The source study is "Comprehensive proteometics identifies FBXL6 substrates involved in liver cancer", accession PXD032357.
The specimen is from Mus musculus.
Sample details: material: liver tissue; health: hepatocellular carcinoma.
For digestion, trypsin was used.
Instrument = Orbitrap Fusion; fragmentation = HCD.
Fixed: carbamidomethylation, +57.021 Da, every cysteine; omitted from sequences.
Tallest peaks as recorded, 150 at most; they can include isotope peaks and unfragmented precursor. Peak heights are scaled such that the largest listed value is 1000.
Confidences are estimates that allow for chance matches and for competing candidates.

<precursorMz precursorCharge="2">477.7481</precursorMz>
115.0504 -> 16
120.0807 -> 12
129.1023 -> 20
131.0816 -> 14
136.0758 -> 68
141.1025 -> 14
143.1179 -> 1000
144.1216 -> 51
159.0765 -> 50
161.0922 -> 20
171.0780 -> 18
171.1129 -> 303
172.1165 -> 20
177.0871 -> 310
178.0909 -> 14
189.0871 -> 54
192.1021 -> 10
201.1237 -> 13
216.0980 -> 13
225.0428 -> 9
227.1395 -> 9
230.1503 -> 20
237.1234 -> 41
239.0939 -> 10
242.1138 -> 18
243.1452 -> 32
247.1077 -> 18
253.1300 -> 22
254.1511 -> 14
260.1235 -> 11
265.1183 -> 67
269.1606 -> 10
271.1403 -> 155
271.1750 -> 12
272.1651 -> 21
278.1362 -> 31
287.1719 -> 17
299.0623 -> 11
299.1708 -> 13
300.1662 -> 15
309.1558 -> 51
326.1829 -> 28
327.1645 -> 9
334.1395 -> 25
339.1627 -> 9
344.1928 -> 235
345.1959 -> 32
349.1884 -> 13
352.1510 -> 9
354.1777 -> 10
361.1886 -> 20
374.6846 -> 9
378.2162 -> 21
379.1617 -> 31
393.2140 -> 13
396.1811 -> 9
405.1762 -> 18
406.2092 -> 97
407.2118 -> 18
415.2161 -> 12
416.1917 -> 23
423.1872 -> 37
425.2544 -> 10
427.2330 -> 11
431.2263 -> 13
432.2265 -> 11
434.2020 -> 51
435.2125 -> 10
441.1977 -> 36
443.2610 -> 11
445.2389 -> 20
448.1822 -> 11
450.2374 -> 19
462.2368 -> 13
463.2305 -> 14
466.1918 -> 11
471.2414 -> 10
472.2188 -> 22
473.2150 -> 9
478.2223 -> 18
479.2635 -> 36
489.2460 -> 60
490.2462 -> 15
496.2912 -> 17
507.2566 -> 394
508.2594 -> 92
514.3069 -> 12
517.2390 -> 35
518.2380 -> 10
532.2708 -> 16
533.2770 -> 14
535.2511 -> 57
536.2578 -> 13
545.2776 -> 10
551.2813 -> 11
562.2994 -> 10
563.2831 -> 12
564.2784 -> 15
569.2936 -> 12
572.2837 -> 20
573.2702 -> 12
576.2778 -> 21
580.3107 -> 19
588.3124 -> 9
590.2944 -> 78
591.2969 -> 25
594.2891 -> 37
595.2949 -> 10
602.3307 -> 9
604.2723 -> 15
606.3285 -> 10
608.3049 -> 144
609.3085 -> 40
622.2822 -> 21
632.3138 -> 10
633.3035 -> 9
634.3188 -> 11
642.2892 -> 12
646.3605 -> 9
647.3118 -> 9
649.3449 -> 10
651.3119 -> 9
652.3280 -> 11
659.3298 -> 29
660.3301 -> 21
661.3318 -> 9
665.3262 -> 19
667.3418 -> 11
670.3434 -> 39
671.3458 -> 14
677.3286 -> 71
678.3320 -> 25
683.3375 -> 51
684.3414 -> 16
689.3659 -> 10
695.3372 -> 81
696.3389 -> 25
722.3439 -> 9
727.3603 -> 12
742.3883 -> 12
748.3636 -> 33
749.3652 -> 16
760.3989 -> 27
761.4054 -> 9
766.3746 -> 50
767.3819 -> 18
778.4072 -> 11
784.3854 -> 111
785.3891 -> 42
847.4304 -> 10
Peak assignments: y2+ at 177.0871, y3+ at 278.1362, y4+ at 441.1977, y5+ at 683.3375, y6+ at 784.3854, b2+ at 171.1129, b3+ at 272.1651, b4+ at 514.3069, b6+ at 778.4072, y2-H2O+ at 159.0765, y3-H2O+ at 260.1235, y4-H2O+ at 423.1872, y5-H2O+ at 665.3262, y6-H2O+ at 766.3746, b3-H2O+ at 254.1511, b4-H2O+ at 496.2912, b6-H2O+ at 760.3989, b7-H2O+ at 847.4304, a2+ at 143.1179, int TS-CO at 161.0922, int TS-H2O at 171.0780, int TS at 189.0871, int VT at 201.1237, int YT-CO at 237.1234, int YT-H2O at 247.1077, int YT at 265.1183, int TK[GG]-H2O at 326.1829, int YTS-H2O at 334.1395, int TK[GG] at 344.1928, int YTS at 352.1510, int K[GG]Y-CO at 378.2162, int K[GG]Y at 406.2092, int VTK[GG]-H2O at 425.2544, int VTK[GG] at 443.2610, int TK[GG]Y-H2O at 489.2460, int TK[GG]Y at 507.2566, int K[GG]YTS at 594.2891, int VTK[GG]Y at 606.3285, int TK[GG]YT at 608.3049, immonium Y at 136.0758, a2+ M+1 at 144.1216, b2+ M+1 at 172.1165, y2+ M+1 at 178.0909, int TK[GG] M+1 at 345.1959, int K[GG]Y M+1 at 407.2118, int TK[GG]Y-H2O M+1 at 490.2462, int TK[GG]Y M+1 at 508.2594, int K[GG]YTS M+1 at 595.2949, int TK[GG]YT M+1 at 609.3085, y5+ M+1 at 684.3414, b6-H2O+ M+1 at 761.4054, y6-H2O+ M+1 at 767.3819, y6+ M+1 at 785.3891
Putative IDs:
- AVTK[GG]YTSA - confident
Modifications: a diglycine remnant of ubiquitin on K4
Elemental formula: C41H67N11O15
Theoretical neutral mass: 953.4818 Da
Error: -0.2 ppm
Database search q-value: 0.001
Observed mass: 953.482 Da
Stretches of unproven order: A1-V2, S7-A8